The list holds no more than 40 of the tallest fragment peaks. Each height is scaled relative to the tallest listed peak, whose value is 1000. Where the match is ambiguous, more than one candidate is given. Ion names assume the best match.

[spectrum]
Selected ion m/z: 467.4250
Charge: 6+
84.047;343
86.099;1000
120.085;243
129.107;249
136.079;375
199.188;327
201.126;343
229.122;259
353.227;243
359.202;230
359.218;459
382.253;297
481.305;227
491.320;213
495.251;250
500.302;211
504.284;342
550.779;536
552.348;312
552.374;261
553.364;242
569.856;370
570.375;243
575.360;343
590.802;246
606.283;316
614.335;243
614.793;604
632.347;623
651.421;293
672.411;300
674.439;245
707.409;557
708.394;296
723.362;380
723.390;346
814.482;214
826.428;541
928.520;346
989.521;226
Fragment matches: {"y4": 504.28, "y5 +Q": 632.35, "y7 +GH": 826.43, "y8++ +Y": 495.25, "y12++": 723.36, "b6": 552.35, "b7 +V": 651.42, "b8 +Y": 814.48, "b20+++": 723.39, "y5-H2O": 614.34, "y10-NH3++": 614.79, "Imm-L/I": 86.10}
Sequence: GLKPGVVYEGQLISIQQYGHQEVTR
P(correct): 0.90
Modifications: none
Formula: C125H199N35O38
Monoisotopic mass: 2798.4715 Da
Precursor error: +12.4 ppm
Bond coverage: 8 of 24
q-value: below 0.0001
Species: Homo sapiens
Measured neutral mass: 2798.506 Da

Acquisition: Organism(s): Homo sapiens. Protein cleavage by trypsin. MS used: TripleTOF 5600.